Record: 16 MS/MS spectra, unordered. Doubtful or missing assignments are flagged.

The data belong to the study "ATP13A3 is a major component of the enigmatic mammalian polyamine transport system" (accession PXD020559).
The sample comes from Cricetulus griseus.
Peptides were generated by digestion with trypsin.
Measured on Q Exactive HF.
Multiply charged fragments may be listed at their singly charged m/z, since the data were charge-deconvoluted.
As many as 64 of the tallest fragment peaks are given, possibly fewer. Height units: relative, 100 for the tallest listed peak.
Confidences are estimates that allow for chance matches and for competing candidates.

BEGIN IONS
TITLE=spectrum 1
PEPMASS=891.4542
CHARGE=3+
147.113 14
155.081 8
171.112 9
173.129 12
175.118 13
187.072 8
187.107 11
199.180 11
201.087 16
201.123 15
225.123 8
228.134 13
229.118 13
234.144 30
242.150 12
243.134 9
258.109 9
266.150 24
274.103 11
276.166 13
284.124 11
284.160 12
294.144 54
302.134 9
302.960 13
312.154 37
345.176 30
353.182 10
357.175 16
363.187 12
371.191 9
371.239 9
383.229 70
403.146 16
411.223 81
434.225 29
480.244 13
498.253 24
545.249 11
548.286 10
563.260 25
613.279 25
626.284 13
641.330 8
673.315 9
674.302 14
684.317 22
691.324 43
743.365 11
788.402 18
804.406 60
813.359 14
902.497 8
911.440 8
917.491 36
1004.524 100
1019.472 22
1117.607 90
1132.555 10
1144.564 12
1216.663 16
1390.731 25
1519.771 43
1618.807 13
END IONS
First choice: (pyro)-QTVVSDAELGAVESSVISLLQEAESK
Match probability: 99%
Chemical formula: C114H190N28O45
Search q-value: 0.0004
Measured neutral mass: 2671.341 Da
Interpreted peaks: [(1004.524, "y9"), (1117.607, "y10"), (411.223, "b4"), (383.229, "a4"), (804.406, "y7"), (294.144, "b3-H2O"), (1519.771, "y14"), (691.324, "y6"), (312.154, "b3"), (917.491, "y8"), (345.176, "y3-H2O"), (234.144, "y2"), (434.225, "y4"), (563.260, "y5"), (1390.731, "y13"), (613.279, "b6"), (498.253, "b5"), (684.317, "b7"), (201.087, "AE internal"), (1216.663, "y11"), (357.175, "GAVE internal"), (403.146, "SDAE internal"), (201.123, "TV internal"), (813.359, "b8"), (674.302, "y6-NH3"), (147.113, "y1"), (480.244, "b5-H2O"), (229.118, "VE internal"), (228.134, "GAV internal"), (242.150, "LQ internal"), (173.129, "TV-CO internal"), (284.160, "a3"), (363.187, "y3"), (545.249, "y5-H2O"), (274.103, "SDA internal"), (284.124, "VSD-H2O internal"), (187.107, "VS internal"), (353.182, "LQE-H2O internal"), (258.109, "QE internal"), (673.315, "y6-H2O"), (302.134, "VSD internal"), (171.112, "LG internal"), (371.191, "LQE internal"), (243.134, "EL internal"), (225.123, "EL-H2O internal"), (187.072, "DA internal")]

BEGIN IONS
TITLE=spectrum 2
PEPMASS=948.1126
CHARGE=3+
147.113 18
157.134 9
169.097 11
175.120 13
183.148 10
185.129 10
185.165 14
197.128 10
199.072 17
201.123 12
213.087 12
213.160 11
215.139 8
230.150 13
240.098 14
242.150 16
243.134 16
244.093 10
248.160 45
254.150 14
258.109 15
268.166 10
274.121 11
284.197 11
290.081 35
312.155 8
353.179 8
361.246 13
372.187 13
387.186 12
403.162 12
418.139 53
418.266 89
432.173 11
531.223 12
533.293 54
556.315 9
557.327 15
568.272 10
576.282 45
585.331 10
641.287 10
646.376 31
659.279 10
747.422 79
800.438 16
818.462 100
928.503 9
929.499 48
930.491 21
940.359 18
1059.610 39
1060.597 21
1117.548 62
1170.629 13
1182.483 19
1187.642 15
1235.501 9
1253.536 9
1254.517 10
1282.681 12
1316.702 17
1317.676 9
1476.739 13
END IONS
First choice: TSQDYSEELEALC(cam)EQLQATLDGLTK
Match probability: 99%
Chemical formula: C119H192N30O48S
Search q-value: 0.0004
Measured neutral mass: 2841.316 Da
Interpreted peaks: [(818.462, "y8"), (418.266, "y4"), (747.422, "y7"), (533.293, "y5"), (418.139, "C(cam)EQ internal"), (929.499, "y9-NH3"), (248.160, "y2"), (1059.610, "y10"), (290.081, "C(cam)E internal"), (646.376, "y6"), (1182.483, "b10"), (147.113, "y1"), (940.359, "b8"), (1316.702, "y12"), (800.438, "y8-H2O"), (242.150, "QL internal"), (243.134, "EL internal"), (258.109, "EQ internal"), (1187.642, "y11"), (240.098, "EQ-H2O internal"), (361.246, "y3"), (1476.739, "y13"), (1170.629, "y11-NH3"), (230.150, "y2-H2O"), (201.123, "y4-NH3(2+)"), (531.223, "LC(cam)EQ internal"), (403.162, "LC(cam)E internal"), (387.186, "TLDG internal"), (274.121, "LC(cam) internal"), (432.173, "b4"), (244.093, "QD internal"), (185.129, "AL internal"), (197.128, "TL-H2O internal"), (585.331, "y11-H2O(2+)"), (1235.501, "b11-H2O"), (928.503, "y9-H2O"), (1253.536, "b11"), (157.134, "AL-CO internal"), (215.139, "TL internal")]

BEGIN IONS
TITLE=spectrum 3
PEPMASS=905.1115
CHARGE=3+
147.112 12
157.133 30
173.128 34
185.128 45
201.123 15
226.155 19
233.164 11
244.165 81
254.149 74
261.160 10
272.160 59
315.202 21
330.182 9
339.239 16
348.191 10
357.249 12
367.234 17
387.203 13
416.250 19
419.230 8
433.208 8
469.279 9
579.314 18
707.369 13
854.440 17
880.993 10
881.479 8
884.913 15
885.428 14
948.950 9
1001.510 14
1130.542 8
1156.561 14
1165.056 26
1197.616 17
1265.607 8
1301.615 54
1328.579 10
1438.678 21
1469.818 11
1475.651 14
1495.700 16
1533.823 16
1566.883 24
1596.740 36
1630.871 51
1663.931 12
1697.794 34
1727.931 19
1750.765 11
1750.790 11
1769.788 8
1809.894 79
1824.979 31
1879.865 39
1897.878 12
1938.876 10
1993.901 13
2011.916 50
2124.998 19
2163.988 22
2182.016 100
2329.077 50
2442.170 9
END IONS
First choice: LASLFGLDQATTGHGNEFFQYTAPK
Match probability: 99%
Chemical formula: C124H181N31O38
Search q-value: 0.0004
Measured neutral mass: 2712.313 Da
Interpreted peaks: [(2182.016, "y20"), (244.165, "y2"), (254.149, "b3-H2O"), (272.160, "b3"), (1301.615, "y11"), (2011.916, "y18"), (2329.077, "y21"), (185.128, "b2"), (1879.865, "y17-NH3"), (1596.740, "y14"), (1697.794, "y15"), (173.128, "SL-CO internal"), (157.133, "a2"), (1165.056, "y21(2+)"), (315.202, "y3"), (1438.678, "y12"), (226.155, "y2-H2O"), (416.250, "y4"), (2124.998, "y19"), (579.314, "y5"), (854.440, "y7"), (367.234, "b4-H2O"), (1495.700, "y13"), (884.913, "y16(2+)"), (201.123, "SL internal"), (1001.510, "y8"), (1993.901, "y18-H2O"), (707.369, "y6"), (147.112, "y1"), (233.164, "LF-CO internal"), (261.160, "LF internal"), (348.191, "SLF internal"), (948.950, "y17(2+)"), (330.182, "SLF-H2O internal"), (2442.170, "y22"), (419.230, "ASLF internal"), (1130.542, "y9"), (433.208, "FGLD internal")]

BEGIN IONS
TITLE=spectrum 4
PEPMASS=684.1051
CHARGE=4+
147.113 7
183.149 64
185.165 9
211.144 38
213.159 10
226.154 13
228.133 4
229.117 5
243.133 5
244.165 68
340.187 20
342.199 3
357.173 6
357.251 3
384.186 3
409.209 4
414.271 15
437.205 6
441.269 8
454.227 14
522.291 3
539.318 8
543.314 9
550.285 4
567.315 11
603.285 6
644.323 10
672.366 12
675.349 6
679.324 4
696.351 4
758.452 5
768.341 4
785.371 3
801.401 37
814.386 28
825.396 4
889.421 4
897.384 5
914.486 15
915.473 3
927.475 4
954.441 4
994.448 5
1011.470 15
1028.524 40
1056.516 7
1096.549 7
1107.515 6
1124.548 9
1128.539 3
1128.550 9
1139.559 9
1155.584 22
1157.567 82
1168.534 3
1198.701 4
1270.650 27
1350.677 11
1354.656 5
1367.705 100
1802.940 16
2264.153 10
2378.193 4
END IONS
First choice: LASVPAGGAVAVSAAPGSAAPAASSAPAAEEK
Match probability: 60%
Measured neutral mass: 2732.391 Da
Interpreted peaks: [(244.165, "a3"), (644.323, "y6"), (1128.550, "y12"), (1124.548, "y27-H2O(2+)"), (539.318, "b6"), (147.113, "y1"), (679.324, "y15(2+)"), (889.421, "y9"), (785.371, "y8-NH3")]

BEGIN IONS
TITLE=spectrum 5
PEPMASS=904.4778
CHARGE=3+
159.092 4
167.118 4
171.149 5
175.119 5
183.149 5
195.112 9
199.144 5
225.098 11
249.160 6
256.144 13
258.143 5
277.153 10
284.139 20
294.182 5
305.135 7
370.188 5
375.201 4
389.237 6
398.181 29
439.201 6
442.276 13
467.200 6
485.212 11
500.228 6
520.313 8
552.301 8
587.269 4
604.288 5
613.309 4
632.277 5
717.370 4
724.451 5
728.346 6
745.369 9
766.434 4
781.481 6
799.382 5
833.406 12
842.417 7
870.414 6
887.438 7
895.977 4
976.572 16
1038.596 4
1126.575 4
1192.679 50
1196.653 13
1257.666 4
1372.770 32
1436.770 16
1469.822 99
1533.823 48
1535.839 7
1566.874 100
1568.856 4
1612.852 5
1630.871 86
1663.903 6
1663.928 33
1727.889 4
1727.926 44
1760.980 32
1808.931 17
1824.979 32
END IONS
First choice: AAPWNSFLPPPPPM(ox)PGSGLGPGKPGLR
Match probability: 90%
Chemical formula: C126H191N33O32S
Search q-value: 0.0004
Measured neutral mass: 2710.412 Da
Interpreted peaks: [(1566.874, "y17-CH4SO"), (1469.822, "y16-CH4SO"), (1630.871, "y17"), (1192.679, "y13"), (1533.823, "y16"), (1727.926, "y18"), (1663.928, "y18-CH4SO"), (1372.770, "y15-CH4SO"), (1760.980, "y19-CH4SO"), (1824.979, "y19"), (398.181, "PWN internal"), (1436.770, "y15"), (442.276, "y4"), (485.212, "PWNS internal"), (745.369, "PWNSFL internal"), (887.438, "b8"), (870.414, "b8-NH3"), (439.201, "PPPM(ox) internal"), (724.451, "y7"), (175.119, "y1"), (1612.852, "y17-H2O"), (258.143, "SGL internal"), (1126.575, "b23-H2O(2+)"), (159.092, "Imm-W"), (1038.596, "y11")]

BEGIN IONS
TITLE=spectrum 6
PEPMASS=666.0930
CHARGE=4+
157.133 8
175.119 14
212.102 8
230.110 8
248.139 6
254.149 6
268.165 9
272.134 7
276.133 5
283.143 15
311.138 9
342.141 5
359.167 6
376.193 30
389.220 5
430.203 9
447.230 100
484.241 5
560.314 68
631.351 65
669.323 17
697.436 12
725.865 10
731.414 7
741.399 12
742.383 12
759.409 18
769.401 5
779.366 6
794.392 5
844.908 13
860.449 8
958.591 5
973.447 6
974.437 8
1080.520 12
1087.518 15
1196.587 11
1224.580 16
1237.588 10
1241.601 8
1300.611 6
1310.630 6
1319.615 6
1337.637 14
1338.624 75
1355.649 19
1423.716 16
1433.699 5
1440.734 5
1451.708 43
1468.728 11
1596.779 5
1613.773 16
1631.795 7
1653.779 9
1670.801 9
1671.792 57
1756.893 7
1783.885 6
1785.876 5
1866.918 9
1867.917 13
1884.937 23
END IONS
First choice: QFLSTHYNLHNLYGLTQAIASNR
Match probability: 99%
Chemical formula: C119H181N35O35
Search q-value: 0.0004
Measured neutral mass: 2660.343 Da
Interpreted peaks: [(447.230, "y4"), (1338.624, "b11-NH3"), (560.314, "y5"), (631.351, "y6"), (1671.792, "b14-NH3"), (1451.708, "b12-NH3"), (376.193, "y3"), (1884.937, "b16-H2O"), (1355.649, "b11"), (759.409, "y7"), (669.323, "b11-H2O(2+)"), (1613.773, "b13-H2O"), (1224.580, "b10-NH3"), (1087.518, "b9-NH3"), (1337.637, "b11-H2O"), (175.119, "y1"), (844.908, "b14(2+)"), (741.399, "y7-H2O"), (742.383, "y7-NH3"), (1468.728, "b12"), (725.865, "b12-H2O(2+)"), (1670.801, "b14-H2O"), (430.203, "y4-NH3"), (860.449, "y8"), (1241.601, "b10"), (974.437, "b8-NH3"), (1631.795, "b13"), (272.134, "y2-NH3"), (973.447, "b8-H2O"), (248.139, "a2"), (1783.885, "b15-H2O"), (359.167, "y3-NH3"), (276.133, "b2"), (1440.734, "a12"), (389.220, "b3")]

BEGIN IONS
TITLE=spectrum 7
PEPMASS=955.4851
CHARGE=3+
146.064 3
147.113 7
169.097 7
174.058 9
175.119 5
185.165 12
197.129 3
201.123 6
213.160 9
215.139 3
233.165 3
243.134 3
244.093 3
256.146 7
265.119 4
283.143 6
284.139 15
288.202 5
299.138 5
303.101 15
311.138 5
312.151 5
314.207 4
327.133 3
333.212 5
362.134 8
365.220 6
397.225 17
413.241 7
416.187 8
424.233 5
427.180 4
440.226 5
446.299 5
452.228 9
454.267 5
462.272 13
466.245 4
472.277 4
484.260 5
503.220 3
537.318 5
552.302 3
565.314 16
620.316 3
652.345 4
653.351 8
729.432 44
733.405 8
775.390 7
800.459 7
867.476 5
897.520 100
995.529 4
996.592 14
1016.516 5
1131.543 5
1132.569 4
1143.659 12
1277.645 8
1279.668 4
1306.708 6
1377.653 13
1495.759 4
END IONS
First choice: IVTSASTDLQDYTYYFVPAPWLSVK
Match probability: 99%
Chemical formula: C136H198N28O40
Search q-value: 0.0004
Measured neutral mass: 2863.433 Da
Interpreted peaks: [(897.520, "y8"), (729.432, "y6"), (397.225, "PWL internal"), (565.314, "PAPWL internal"), (284.139, "PW internal"), (996.592, "y9"), (1377.653, "b13-H2O"), (1143.659, "y10"), (185.165, "a2"), (452.228, "PAPW internal"), (213.160, "b2"), (147.113, "y1"), (256.146, "PW-CO internal"), (169.097, "PA internal"), (800.459, "y7"), (775.390, "b8"), (283.143, "YF-CO internal"), (201.123, "VT internal"), (1306.708, "y11"), (365.220, "y6(2+)"), (333.212, "y3"), (1131.543, "b11"), (446.299, "y4"), (299.138, "YY-CO internal"), (454.267, "b5-H2O"), (311.138, "YF internal"), (1016.516, "b10"), (314.207, "b3"), (472.277, "b5"), (652.345, "PAPWLS internal"), (265.119, "YT internal"), (327.133, "YY internal"), (197.129, "VP internal"), (244.093, "QD internal"), (215.139, "y4-NH3(2+)")]

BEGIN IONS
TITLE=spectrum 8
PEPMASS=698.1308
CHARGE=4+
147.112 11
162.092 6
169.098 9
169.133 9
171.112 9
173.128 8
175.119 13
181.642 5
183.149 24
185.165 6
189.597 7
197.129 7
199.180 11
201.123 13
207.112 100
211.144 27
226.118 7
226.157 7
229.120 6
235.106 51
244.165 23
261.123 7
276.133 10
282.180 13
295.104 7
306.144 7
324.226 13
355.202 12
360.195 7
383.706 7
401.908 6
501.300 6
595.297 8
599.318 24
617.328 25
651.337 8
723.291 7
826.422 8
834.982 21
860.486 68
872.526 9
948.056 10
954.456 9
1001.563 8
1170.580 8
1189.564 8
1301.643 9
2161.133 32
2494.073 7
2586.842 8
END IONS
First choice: SFAPILPHLAEEVFQHIPYVKEPK
Match probability: 90%
Chemical formula: C134H201N31O34
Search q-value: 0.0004
Measured neutral mass: 2788.494 Da
Interpreted peaks: [(207.112, "a2"), (860.486, "y7"), (235.106, "b2"), (2161.133, "y18"), (211.144, "PI internal"), (617.328, "PYVKE internal"), (183.149, "PI-CO internal"), (244.165, "y2"), (201.123, "EV-CO internal"), (324.226, "PIL internal"), (282.180, "API internal"), (147.112, "y1"), (276.133, "FQ internal"), (169.098, "AP internal"), (261.123, "PY internal"), (306.144, "b3"), (229.120, "EV internal"), (501.300, "y4")]

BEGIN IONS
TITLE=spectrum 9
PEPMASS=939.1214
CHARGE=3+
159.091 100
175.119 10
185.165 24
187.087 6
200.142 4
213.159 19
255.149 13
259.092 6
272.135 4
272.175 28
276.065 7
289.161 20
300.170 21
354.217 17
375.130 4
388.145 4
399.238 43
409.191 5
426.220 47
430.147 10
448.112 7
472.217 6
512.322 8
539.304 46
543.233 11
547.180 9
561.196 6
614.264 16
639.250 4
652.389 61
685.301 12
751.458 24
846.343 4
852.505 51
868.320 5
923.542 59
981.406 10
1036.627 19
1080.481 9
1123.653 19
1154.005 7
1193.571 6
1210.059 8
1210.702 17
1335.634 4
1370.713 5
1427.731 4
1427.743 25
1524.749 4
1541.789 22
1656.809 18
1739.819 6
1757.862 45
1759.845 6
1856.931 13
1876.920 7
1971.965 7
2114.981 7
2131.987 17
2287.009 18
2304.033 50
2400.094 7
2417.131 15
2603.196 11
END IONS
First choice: VLWLGDC(cam)DVTDNGC(cam)SSLATVLLHNR
Match probability: 99%
Chemical formula: C119H191N35O40S2
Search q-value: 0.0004
Measured neutral mass: 2814.342 Da
Interpreted peaks: [(159.091, "Imm-W"), (652.389, "y5"), (923.542, "y8"), (852.505, "y7"), (2304.033, "y21"), (426.220, "y3"), (539.304, "y4"), (1757.862, "y16"), (399.238, "b3"), (272.175, "LW-CO internal"), (1427.743, "y13"), (185.165, "a2"), (751.458, "y6"), (1541.789, "y14"), (300.170, "LW internal"), (289.161, "y2"), (213.159, "b2"), (1123.653, "y10"), (1036.627, "y9"), (2287.009, "y21-NH3"), (1656.809, "y15"), (2131.987, "y19"), (1210.702, "y11"), (2417.131, "y22"), (1856.931, "y17"), (2603.196, "y23"), (175.119, "y1"), (512.322, "b4"), (1971.965, "y18"), (448.112, "GDC(cam)D internal"), (276.065, "DC(cam) internal"), (2400.094, "y22-NH3"), (472.217, "WLGD internal"), (1370.713, "y12"), (409.191, "y3-NH3"), (1524.749, "y14-NH3"), (388.145, "TDNG internal"), (272.135, "y2-NH3"), (375.130, "C(cam)DV internal")]

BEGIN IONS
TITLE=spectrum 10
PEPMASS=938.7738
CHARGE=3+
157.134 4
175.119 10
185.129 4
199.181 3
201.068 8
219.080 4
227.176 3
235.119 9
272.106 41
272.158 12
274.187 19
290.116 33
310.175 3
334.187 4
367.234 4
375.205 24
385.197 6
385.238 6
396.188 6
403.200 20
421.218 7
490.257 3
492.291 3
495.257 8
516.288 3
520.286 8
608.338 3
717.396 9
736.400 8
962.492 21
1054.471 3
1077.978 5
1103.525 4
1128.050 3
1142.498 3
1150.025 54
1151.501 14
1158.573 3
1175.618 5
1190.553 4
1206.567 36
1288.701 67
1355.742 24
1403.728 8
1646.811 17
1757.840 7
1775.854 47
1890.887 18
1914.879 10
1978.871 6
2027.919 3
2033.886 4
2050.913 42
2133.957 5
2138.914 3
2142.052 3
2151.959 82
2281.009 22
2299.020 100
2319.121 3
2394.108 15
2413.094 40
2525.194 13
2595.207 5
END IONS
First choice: MSAIIFTC(cam)DENEDIGRPEVFSEVR
Match probability: 99%
Chemical formula: C120H188N32O42S2
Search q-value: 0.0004
Measured neutral mass: 2813.300 Da
Interpreted peaks: [(2299.020, "y19"), (2151.959, "y18"), (1288.701, "y11"), (1150.025, "y19(2+)"), (1775.854, "y15"), (2050.913, "y17"), (272.106, "b3-H2O"), (290.116, "b3"), (375.205, "a4"), (2281.009, "y19-H2O"), (962.492, "y8"), (403.200, "b4"), (274.187, "y2"), (1890.887, "y16"), (1646.811, "y14"), (2525.194, "y21"), (272.158, "SAI internal"), (175.119, "y1"), (1403.728, "y12"), (201.068, "b2-H2O"), (736.400, "y6"), (1757.840, "y15-H2O"), (1175.618, "y10"), (2133.957, "y18-H2O"), (219.080, "b2"), (157.134, "AI-CO internal"), (2033.886, "y17-NH3"), (185.129, "AI internal"), (490.257, "y4"), (199.181, "II-CO internal"), (516.288, "b5"), (227.176, "II internal")]

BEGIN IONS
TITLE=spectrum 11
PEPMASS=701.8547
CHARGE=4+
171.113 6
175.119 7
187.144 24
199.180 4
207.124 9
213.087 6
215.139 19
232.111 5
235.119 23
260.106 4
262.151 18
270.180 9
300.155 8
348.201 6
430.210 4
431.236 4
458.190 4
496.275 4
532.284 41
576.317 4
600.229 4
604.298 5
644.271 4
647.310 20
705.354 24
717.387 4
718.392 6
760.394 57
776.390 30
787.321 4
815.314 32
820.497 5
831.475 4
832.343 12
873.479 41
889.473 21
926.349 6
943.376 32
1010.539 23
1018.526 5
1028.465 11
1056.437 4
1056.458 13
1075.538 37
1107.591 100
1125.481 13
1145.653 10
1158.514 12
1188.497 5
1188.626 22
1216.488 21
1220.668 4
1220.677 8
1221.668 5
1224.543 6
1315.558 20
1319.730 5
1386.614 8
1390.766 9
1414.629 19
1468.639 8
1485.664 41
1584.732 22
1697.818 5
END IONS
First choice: KMC(cam)EEHQLC(cam)VVAVLPHILDTGAAGR
Match probability: 99%
Chemical formula: C119H198N36O36S3
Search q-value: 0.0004
Measured neutral mass: 2803.390 Da
Interpreted peaks: [(1107.591, "y11"), (760.394, "y8"), (532.284, "y6"), (1485.664, "b12"), (873.479, "y9"), (943.376, "b7"), (815.314, "b6"), (1010.539, "y10"), (235.119, "PH internal"), (1584.732, "b13"), (1216.488, "b9"), (1315.558, "b10"), (647.310, "y7"), (1414.629, "b11"), (1056.458, "b8"), (1028.465, "a8"), (270.180, "VVA internal"), (207.124, "PH-CO internal"), (1468.639, "b12-NH3"), (1220.677, "y12"), (175.119, "y1"), (171.113, "VA internal"), (348.201, "LPH internal"), (926.349, "b7-NH3"), (1697.818, "b14"), (1188.497, "a9"), (232.111, "C(cam)V-CO internal"), (1319.730, "y13"), (430.210, "C(cam)VVA internal"), (787.321, "a6"), (260.106, "C(cam)V internal"), (576.317, "PHILD internal"), (431.236, "y5")]

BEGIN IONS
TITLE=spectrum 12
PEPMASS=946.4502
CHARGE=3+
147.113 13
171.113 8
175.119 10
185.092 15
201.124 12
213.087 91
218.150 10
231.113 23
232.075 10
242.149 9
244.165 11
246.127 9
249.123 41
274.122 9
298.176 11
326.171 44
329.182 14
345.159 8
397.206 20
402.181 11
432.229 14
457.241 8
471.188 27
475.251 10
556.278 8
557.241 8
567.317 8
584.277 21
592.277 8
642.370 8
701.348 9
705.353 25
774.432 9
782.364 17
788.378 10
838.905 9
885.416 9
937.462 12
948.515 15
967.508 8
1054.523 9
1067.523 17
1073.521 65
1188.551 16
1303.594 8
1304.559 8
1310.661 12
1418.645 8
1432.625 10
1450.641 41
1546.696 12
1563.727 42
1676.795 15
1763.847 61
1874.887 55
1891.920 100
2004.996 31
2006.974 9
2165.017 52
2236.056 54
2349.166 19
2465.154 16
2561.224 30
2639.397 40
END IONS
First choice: EFPDLAC(cam)LQSIIFDDERSPEEQAK
Match probability: 99%
Chemical formula: C123H189N31O44S
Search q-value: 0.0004
Measured neutral mass: 2836.329 Da
Interpreted peaks: [(1891.920, "y16"), (213.087, "PD internal"), (1073.521, "y9"), (1763.847, "y15"), (1874.887, "y16-NH3"), (2236.056, "y19"), (2165.017, "y18"), (326.171, "PDL internal"), (1563.727, "y13"), (249.123, "a2"), (1450.641, "y12"), (2004.996, "y17"), (2561.224, "y22"), (471.188, "b4-H2O"), (584.277, "b5-H2O"), (397.206, "PDLA internal"), (2349.166, "y20"), (782.364, "y13(2+)"), (1188.551, "y10"), (1676.795, "y14"), (185.092, "SP internal"), (329.182, "y3-NH3"), (147.113, "y1"), (937.462, "y16-H2O(2+)"), (1546.696, "y13-NH3"), (201.124, "y2-NH3"), (402.181, "C(cam)LQ internal"), (1432.625, "y12-H2O"), (788.378, "y7"), (232.075, "AC(cam) internal"), (475.251, "y4"), (218.150, "y2"), (838.905, "y14(2+)"), (242.149, "LQ internal"), (246.127, "C(cam)L-CO internal"), (274.122, "C(cam)L internal"), (701.348, "y6"), (345.159, "LAC(cam) internal"), (557.241, "PDLAC(cam) internal"), (457.241, "y4-H2O")]

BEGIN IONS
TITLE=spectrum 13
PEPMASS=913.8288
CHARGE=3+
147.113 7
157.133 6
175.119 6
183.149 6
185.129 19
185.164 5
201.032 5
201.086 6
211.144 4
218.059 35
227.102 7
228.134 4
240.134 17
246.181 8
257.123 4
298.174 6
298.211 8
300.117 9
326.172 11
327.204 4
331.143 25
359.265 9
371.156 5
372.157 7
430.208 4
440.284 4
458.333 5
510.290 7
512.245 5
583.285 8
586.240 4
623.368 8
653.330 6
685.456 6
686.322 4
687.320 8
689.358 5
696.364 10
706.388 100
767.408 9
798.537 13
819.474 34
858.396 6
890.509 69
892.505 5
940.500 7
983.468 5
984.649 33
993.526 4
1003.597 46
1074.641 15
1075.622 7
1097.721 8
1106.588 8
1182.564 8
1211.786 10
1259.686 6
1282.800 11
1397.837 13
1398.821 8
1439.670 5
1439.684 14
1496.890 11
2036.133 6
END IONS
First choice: LAIPEVWASLAEAEGQAIAIPLSFSR
Match probability: 90%
Chemical formula: C126H199N31O37
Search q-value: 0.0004
Measured neutral mass: 2738.465 Da
Interpreted peaks: [(706.388, "y6"), (890.509, "y8"), (1003.597, "y9"), (819.474, "y7"), (185.129, "b2"), (1074.641, "y10"), (326.172, "PEV internal"), (623.368, "b6"), (583.285, "PEVWA internal"), (298.211, "b3"), (227.102, "PE internal"), (175.119, "y1"), (183.149, "IP-CO internal"), (201.086, "AE internal"), (298.174, "PLS internal"), (157.133, "a2"), (689.358, "y6-NH3"), (211.144, "IP internal"), (257.123, "GQA internal")]

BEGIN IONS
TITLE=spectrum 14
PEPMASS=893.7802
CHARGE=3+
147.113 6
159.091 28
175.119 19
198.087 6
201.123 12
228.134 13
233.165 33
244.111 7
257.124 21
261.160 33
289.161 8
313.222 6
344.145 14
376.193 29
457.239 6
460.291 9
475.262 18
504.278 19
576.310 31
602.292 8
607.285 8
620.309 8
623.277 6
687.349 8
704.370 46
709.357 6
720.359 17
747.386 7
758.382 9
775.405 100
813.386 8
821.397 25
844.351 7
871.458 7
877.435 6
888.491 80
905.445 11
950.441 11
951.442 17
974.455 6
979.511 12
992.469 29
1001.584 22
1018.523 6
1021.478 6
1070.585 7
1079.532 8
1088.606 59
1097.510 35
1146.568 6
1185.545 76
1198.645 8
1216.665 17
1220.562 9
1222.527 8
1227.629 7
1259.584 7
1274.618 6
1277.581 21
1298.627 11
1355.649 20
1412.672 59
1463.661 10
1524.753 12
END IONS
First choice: AGQLSYKEDPMGWQSLLAQTVSNR
Match probability: 99%
Chemical formula: C116H183N33O38S
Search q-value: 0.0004
Measured neutral mass: 2678.319 Da
Interpreted peaks: [(775.405, "y7"), (888.491, "y8"), (1088.606, "y10"), (704.370, "y6"), (576.310, "y5"), (992.469, "b9"), (376.193, "y3"), (159.091, "Imm-W"), (257.124, "b3"), (1277.581, "b12"), (175.119, "y1"), (475.262, "y4"), (1216.665, "y11"), (201.123, "LS internal"), (1463.661, "b13"), (758.382, "y7-NH3"), (1220.562, "b11"), (602.292, "b6-H2O"), (687.349, "y6-NH3"), (1198.645, "y11-H2O"), (620.309, "b6"), (289.161, "y2"), (1259.584, "b12-H2O"), (871.458, "y8-NH3"), (1070.585, "y10-H2O"), (877.435, "b8"), (974.455, "b9-H2O"), (457.239, "b5"), (1146.568, "y20-H2O(2+)")]

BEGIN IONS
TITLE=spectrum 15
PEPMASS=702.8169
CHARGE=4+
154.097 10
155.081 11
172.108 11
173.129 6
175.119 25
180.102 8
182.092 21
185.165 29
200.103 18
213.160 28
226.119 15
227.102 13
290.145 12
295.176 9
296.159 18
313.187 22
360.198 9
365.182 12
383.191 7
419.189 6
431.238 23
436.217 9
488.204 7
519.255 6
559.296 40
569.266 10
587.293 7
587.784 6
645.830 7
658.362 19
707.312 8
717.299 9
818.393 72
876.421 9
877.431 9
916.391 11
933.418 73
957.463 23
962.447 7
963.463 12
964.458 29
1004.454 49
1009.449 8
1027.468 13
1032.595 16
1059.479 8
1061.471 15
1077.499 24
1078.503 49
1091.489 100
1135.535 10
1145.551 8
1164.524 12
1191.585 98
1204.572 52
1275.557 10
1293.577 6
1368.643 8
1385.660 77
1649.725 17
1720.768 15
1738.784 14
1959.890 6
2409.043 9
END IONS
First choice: KEDDSHTTLHETTATAHTYSSNHQP
Match probability: 90%
Chemical formula: C116H174N36O46
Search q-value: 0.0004
Measured neutral mass: 2807.238 Da
Interpreted peaks: [(933.418, "y8"), (1649.725, "b15-H2O"), (226.119, "y2-H2O"), (1061.471, "b19-H2O(2+)"), (1720.768, "b16-H2O"), (1738.784, "b16"), (227.102, "y2-NH3"), (1027.468, "b9"), (1164.524, "b10"), (916.391, "y8-NH3"), (1275.557, "b11-H2O"), (1009.449, "b9-H2O"), (488.204, "b4"), (1959.890, "b18-NH3"), (1293.577, "b11")]

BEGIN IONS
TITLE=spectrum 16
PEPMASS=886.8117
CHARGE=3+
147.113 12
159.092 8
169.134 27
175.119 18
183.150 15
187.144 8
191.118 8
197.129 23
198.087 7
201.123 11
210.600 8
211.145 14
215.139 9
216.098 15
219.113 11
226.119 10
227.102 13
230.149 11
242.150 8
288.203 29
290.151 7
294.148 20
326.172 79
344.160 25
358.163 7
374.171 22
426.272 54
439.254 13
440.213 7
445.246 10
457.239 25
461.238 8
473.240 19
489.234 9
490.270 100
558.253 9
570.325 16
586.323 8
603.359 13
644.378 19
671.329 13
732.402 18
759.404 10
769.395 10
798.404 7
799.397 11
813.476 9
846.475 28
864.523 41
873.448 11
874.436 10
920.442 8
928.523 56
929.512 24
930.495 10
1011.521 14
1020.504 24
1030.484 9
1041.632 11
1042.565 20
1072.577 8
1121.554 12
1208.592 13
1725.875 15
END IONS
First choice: ISQQLPEFVPLDYSIPVEIPVM(ox)K
Match probability: 90%
Chemical formula: C124H196N26O36S
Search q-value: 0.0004
Measured neutral mass: 2657.413 Da
Interpreted peaks: [(490.270, "y4"), (326.172, "PLD internal"), (928.523, "y8"), (426.272, "y4-CH4SO"), (864.523, "y8-CH4SO"), (457.239, "b4"), (344.160, "SQQ internal"), (374.171, "PEF internal"), (1042.565, "b9"), (294.148, "y2"), (473.240, "y4-NH3"), (732.402, "y6"), (570.325, "b5"), (439.254, "IPVE internal"), (603.359, "y5"), (147.113, "y1"), (201.123, "b2"), (230.149, "y2-CH4SO"), (489.234, "PLDY internal"), (586.323, "y5-NH3"), (461.238, "YSIP internal"), (440.213, "b4-NH3")]